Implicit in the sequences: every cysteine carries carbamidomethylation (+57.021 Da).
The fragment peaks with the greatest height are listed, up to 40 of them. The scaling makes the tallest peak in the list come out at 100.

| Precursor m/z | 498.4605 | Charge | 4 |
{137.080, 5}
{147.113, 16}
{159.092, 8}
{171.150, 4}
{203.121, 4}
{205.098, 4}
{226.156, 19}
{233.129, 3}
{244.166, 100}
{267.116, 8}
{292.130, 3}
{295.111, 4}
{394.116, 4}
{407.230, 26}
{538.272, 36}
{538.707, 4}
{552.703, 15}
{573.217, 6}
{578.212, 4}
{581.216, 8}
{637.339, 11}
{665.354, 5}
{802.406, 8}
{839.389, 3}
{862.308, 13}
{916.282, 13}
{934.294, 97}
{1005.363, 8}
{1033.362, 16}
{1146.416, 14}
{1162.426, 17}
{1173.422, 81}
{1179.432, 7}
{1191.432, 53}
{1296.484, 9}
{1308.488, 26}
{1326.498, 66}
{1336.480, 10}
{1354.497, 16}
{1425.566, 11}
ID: FGSVTECDVASYVMYPK, carrying a calcium ion in place of two protons (+37.947 Da) at an undetermined site
Confidence: 0.90
Source protein: Pyruvate carboxylase (SMACR_05967, A0A8S8ZUM7)
Position in protein: 968-984
Peak identities:
147.113: y(1)
205.098: b(2)
226.156: y(2)-H2O
244.166: y(2)
267.116: int(MY-CO)
292.130: b(3)
295.111: int(MY)
407.230: y(3)
538.272: y(4)
637.339: y(5)
916.282: b(8)-H2O
934.294: b(8)
1005.363: a(9)
1033.362: b(9)
1173.422: b(11)-H2O
1191.432: b(11)
1326.498: a(12)
1336.480: b(12)-H2O
1354.497: b(12)

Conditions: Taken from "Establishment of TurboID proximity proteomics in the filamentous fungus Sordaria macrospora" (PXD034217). Species sampled: Sordaria macrospora. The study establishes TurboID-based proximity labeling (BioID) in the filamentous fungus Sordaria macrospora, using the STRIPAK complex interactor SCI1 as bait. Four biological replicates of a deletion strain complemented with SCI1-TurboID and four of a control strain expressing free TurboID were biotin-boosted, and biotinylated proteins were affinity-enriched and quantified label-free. Conditions of this sample: material: mycelium; medium: Sordaria Westergaard's medium with 50 nM biotin and 40 mg/L arginine; time: 4 days growth; treatment: biotin boost 10 µM, 30 min; extract: biotin affinity purification (Strep-Tactin). Digestion enzyme: trypsin. Data were collected on Q Exactive HF. Peaks come from MaxQuant's processed lists, in which most multiply charged fragments are given as 1+.